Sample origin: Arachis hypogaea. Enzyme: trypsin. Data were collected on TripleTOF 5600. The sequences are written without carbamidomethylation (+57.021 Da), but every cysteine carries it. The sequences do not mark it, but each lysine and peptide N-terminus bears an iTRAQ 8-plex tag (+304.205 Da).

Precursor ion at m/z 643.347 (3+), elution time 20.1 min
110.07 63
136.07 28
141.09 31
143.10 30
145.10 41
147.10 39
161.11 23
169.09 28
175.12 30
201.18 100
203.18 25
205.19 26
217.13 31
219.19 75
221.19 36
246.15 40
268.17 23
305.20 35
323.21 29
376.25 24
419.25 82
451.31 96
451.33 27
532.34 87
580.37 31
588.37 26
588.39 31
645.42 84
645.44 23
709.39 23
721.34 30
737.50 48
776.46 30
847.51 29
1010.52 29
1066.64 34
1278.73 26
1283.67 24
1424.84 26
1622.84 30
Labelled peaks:
- y_1 +K, 451.31
- y_3 +EE, 709.39
- b_1 +N, 419.25
- b_2 +I, 532.34
- b_3 +L, 645.42
- b_4 +M, 776.46
- b_5 +A, 847.51
Sequences that fit:
1) NILMAAGDEEEK - 99%
Theoretical neutral mass: 1927.0182 Da; Share of listed intensity explained: 27%; Protein: glutathione transferase (Ahy_B05g077978, A0A444Z614); Protein positions: 115-126; Organism: Arachis hypogaea; Neutral mass: 1927.019 Da; Order not shown by the fragments: A6-E9